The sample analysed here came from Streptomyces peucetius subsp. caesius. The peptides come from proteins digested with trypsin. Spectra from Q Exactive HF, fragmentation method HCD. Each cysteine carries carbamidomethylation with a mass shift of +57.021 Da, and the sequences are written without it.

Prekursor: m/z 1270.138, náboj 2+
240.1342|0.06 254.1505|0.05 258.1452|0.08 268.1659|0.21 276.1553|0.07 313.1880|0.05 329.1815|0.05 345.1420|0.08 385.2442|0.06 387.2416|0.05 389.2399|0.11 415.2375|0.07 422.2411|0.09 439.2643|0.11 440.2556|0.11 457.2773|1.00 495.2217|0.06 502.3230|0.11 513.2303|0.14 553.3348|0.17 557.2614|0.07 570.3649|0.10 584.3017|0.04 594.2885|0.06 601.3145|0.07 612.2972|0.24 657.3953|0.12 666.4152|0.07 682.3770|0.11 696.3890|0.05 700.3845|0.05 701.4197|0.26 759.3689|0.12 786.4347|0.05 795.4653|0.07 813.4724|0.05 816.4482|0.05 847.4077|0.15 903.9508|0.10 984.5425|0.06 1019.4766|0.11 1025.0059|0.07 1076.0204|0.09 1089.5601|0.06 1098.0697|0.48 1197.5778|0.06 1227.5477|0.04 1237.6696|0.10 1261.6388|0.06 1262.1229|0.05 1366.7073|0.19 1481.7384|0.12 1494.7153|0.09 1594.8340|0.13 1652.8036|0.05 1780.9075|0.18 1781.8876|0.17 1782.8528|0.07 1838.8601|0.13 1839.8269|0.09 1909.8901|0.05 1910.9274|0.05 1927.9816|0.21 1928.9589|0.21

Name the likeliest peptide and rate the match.
ATGDPAVFWLDEGRAHDAQLIEK
Reliability: firm

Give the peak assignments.
276.1553 (y2), 389.2399 (y3), 502.3230 (y4), 701.4197 (y6), 816.4482 (y7), 1237.6696 (y11), 1366.7073 (y12), 1481.7384 (y13), 1594.8340 (y14), 1780.9075 (y15), 1927.9816 (y16), 1098.0697 (y19^2+), 345.1420 (b4), 513.2303 (b6), 612.2972 (b7), 759.3689 (b8), 1838.8601 (b17), 1909.8901 (b18), 1019.4766 (b19^2+), 1076.0204 (b20^2+), 258.1452 (y2-H2O), 1910.9274 (y16-NH3), 1089.5601 (y19-NH3^2+), 495.2217 (b6-H2O), 594.2885 (b7-H2O), 584.3017 (a7), 268.1659 (internal-PAV), 313.1880 (internal-AQL), 415.2375 (internal-PAVF), 601.3145 (internal-PAVFW)

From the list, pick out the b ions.
b4, b6, b7, b8, b17, b18, b19 and b20.

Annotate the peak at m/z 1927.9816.
m/z 1927.9816, ion y16, the last 16 residues (FWLDEGRAHDAQLIEK), charge 1+.

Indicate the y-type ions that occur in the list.
y2, y3, y4, y6, y7, y11, y12, y13, y14, y15, y16 and y19.